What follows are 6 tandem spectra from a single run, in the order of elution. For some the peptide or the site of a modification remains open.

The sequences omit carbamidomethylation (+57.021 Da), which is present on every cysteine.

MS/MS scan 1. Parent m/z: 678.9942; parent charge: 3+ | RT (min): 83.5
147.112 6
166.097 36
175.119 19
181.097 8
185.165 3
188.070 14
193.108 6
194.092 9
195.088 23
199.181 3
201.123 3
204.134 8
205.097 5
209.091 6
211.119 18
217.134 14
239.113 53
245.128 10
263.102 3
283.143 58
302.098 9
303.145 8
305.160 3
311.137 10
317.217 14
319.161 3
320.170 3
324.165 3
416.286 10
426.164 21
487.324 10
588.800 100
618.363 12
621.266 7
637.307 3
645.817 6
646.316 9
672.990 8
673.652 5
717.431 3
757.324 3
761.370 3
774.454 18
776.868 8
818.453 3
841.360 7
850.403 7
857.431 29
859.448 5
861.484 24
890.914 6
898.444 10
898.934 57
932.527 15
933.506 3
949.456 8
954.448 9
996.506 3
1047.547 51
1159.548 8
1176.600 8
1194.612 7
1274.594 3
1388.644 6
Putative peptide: HTPFFNN[Deamidated]YRPQFYFR, 0.99
Elemental formula: C99H127N25O23 | Cleavages seen: 8 of 14 | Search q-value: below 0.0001 | Source protein: Elongation factor Tu (tuf, P72483) | Measured neutral mass: 2033.961 Da
Peak identities:
* 175.119 = y1
* 211.119 = a2
* 217.134 = int. PF-CO
* 239.113 = b2
* 245.128 = int. PF
* 283.143 = int. FY-CO
* 305.160 = y2-NH3
* 311.137 = int. FY
* 320.170 = int. YR
* 588.800 = y8++
* 621.266 = int. PFFNN[Deamidated]
* 646.316 = y9++
* 672.990 = prec-H2O+++
* 776.868 = y11++
* 841.360 = b7-H2O
* 850.403 = y12++
* 857.431 = y6
* 898.934 = y13++
* 949.456 = y14++
* 996.506 = y7-NH3
* 1176.600 = y8
* 1274.594 = y9-NH3
* 1388.644 = y10-NH3

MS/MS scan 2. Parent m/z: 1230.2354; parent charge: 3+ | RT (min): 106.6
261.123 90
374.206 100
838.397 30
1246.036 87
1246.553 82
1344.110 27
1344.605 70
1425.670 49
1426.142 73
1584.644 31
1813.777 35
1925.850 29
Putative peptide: LAEDFENQHEEIEVEIHQGDQPVYPYLMSVE selected as M+1, 0.55
Measured neutral mass: 3687.684 Da (M+1 peak)
Peak identities:
* 261.123 = int. YP
* 374.206 = int. PYL
* 838.397 = y7
* 1246.036 = b21++
* 1344.110 = b23++
* 1344.605 = b23++ 13C
* 1425.670 = b24++
* 1426.142 = y24-H2O++
* 1584.644 = b13
* 1925.850 = b16

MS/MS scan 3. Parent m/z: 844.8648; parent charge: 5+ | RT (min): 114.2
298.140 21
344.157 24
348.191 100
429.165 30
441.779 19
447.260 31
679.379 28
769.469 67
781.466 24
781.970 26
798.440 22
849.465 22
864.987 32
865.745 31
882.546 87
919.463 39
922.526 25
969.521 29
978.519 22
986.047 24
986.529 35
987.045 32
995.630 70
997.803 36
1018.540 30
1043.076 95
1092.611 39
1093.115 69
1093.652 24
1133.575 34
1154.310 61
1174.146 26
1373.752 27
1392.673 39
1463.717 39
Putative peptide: SQQTTDVTGLATGFRDLDKITTGLHPDQLIILAARPAVGK selected as M+2, 0.60
Measured neutral mass: 4219.288 Da (M+2 peak)
Peak identities:
* 344.157 = b3
* 441.779 = y9++
* 769.469 = y8
* 781.466 = y15++
* 781.970 = y15++ 13C
* 882.546 = y9
* 995.630 = y10

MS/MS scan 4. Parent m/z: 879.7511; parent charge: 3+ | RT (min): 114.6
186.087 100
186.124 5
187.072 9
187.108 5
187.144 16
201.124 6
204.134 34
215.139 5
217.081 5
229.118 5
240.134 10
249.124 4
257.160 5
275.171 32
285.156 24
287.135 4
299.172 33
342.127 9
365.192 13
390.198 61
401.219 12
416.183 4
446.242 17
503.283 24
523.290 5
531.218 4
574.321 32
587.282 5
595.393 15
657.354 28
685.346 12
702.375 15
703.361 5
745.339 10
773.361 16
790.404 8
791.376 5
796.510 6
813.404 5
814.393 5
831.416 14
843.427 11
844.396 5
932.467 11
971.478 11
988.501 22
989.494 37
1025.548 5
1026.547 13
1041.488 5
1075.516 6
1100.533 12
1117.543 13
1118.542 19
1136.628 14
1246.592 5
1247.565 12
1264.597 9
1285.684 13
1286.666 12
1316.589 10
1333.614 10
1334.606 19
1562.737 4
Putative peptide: ANLFTGWADVDLSEEGTQQ[Deamidated]AIDAGK, 0.70; or ANLFTGWADVDLSEEGTQ[Deamidated]QAIDAGK, 0.30
Too few site-determining ions to place the modification firmly.
Source protein: 2,3-bisphosphoglycerate-dependent phosphoglycerate mutase (gpmA, P59161) | Measured neutral mass: 2636.231 Da
Peak identities under the best match:
* 186.087 = b2
* 186.124 = y2-H2O
* 187.072 = int. AD
* 187.108 = y2-NH3
* 201.124 = int. LS
* 204.134 = y2
* 217.081 = int. SE
* 229.118 = int. DL
* 249.124 = int. FT
* 257.160 = y3-H2O
* 275.171 = y3
* 287.135 = int. GTQ
* 299.172 = b3
* 390.198 = y4
* 446.242 = b4
* 503.283 = y5
* 574.321 = y6
* 587.282 = b6-NH3
* 685.346 = y7-H2O
* 703.361 = y7
* 773.361 = b7-NH3
* 813.404 = y8-H2O
* 814.393 = y8-NH3
* 831.416 = y8
* 843.427 = b8-H2O
* 844.396 = b8-NH3
* 932.467 = y9
* 971.478 = y10-H2O
* 989.494 = y10
* 1075.516 = b10
* 1100.533 = y11-H2O
* 1118.542 = y11
* 1247.565 = y12
* 1316.589 = y13-H2O
* 1334.606 = y13
* 1562.737 = y15

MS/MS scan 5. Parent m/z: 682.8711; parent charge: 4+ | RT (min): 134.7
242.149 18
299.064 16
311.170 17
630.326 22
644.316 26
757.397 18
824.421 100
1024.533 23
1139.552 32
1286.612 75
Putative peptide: LQTIFGNLLGVTAIFDTVGHANQAAR selected as M+1, 0.60
Measured neutral mass: 2727.455 Da (M+1 peak)
Peak identities:
* 242.149 = b2
* 630.326 = y6
* 757.397 = b7-NH3
* 824.421 = y8
* 1024.533 = y10
* 1139.552 = y11
* 1286.612 = y12

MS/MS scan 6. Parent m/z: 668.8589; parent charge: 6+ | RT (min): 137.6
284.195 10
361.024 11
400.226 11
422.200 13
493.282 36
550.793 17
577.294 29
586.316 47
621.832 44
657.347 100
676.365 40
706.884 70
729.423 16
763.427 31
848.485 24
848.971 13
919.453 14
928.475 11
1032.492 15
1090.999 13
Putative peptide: ENPVVINTIASHHGDVEAQSVIAVLVAAADALSSARPGAR selected as M+2, 0.55
Measured neutral mass: 4007.110 Da (M+2 peak)
Peak identities:
* 284.195 = int. VIA
* 400.226 = y4
* 422.200 = b4-H2O
* 493.282 = y10++
* 550.793 = y11++
* 586.316 = y12++
* 621.832 = y13++
* 657.347 = y14++
* 706.884 = y15++
* 763.427 = y16++
* 848.485 = y18++

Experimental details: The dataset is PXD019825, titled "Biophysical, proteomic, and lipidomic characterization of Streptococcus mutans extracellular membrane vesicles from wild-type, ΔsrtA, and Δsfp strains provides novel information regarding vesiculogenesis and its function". The sample comes from Streptococcus mutans serotype C. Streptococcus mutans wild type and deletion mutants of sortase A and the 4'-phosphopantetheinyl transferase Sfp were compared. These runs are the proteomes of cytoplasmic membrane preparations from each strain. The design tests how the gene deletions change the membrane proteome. Recorded for this sample: material: cytoplasmic membrane; medium: Terleckyj defined medium; genotype: srtA deletion. Enzymatic digestion was performed using trypsin. Note that the instrument was Q Exactive HF.